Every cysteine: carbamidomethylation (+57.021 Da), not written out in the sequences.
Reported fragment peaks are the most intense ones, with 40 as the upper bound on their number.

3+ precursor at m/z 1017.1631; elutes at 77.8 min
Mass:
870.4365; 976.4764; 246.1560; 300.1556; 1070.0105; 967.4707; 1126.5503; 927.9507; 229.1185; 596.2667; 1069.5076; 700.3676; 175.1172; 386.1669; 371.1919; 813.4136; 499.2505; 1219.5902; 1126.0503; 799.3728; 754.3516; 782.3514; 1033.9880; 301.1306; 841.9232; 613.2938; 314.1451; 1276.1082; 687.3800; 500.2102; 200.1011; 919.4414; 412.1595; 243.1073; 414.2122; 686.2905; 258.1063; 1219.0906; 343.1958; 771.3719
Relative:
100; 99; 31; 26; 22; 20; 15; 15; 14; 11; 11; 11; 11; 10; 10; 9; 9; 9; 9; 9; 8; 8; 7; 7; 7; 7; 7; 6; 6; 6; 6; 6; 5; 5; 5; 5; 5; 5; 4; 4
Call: IDAAQNWLADPN[Deamidated]GGPEGEEQIRGALAEAR [very strong]
Monoisotopic mass: 3048.4537 Da | Matched intensity: 95% | Protein match: Vinculin (VCL, P18206) | Location: 388-416 | Order not fixed by the main ion series: I1-D2, P15-E16, G17-R22, G23-E27
Ions assigned:
- 175.1172: y1
- 246.1560: y2
- 687.3800: y7
- 700.3676: y13++
- 813.4136: y15++
- 841.9232: y16++
- 870.4365: y17++
- 927.9507: y18++
- 976.4764: y19++
- 1033.9880: y20++
- 1069.5076: y21++
- 1126.0503: y22++
- 1219.0906: y23++
- 1276.1082: y24++
- 229.1185: b2
- 300.1556: b3
- 371.1919: b4
- 499.2505: b5
- 613.2938: b6
- 799.3728: b7
- 919.4414: y18-NH3++
- 967.4707: y19-H2O++
- 596.2667: b6-NH3
- 782.3514: b7-NH3
- 343.1958: a4
- 200.1011: internal AQ
- 243.1073: internal QN
- 258.1063: internal EQ
- 301.1306: internal NW
- 314.1451: internal AQN
- 386.1669: internal DAAQ
- 414.2122: internal NWL
- 1070.0105: y21++ isotope
- 1126.5503: y22++ isotope
- 1219.5902: y23++ isotope

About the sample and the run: The sample under study is from Homo sapiens. Protease used: trypsin. Ions fragmented via HCD.